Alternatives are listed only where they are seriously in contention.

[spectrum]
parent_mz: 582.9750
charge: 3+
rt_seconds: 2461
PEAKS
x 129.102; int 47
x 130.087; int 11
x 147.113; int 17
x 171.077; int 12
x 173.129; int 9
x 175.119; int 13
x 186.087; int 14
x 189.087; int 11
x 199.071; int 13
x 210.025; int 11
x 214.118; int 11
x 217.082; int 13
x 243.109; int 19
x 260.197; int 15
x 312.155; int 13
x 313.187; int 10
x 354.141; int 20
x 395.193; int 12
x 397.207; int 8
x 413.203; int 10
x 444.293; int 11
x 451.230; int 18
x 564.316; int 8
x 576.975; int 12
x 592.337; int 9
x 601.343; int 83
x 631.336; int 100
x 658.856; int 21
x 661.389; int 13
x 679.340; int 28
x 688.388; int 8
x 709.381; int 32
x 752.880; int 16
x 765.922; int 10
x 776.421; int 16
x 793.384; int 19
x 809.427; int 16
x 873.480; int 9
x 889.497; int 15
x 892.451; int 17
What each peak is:
mz,ion
147.113,y1 +K
260.197,y2 +L
661.389,y6
776.421,y7 +D
889.497,y8 +L
601.343,y11^2 +PSK
658.856,y12^2 +D
709.381,y13^2 +T
765.922,y14^2 +L
217.082,b2 +ES
129.102,y1-H2O
130.087,y1-NH3
592.337,y11-H2O^2
199.071,b2-H2O
312.155,b3-H2O
413.203,b4-H2O
189.087,a2
576.975,prec-H2O^3
313.187,internal PSK
Proposed peptide: ESLTDPSKLDSGKELK
Match confidence: 0.99
PTMs: none; Calculated mass: 1745.9047 Da; Backbone bonds with an ion: 9 of 15; Order not fixed by the main ion series: E1-S2, P6-K8, S11-E14

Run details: The biological material was derived from Homo sapiens. Ions fragmented via HCD.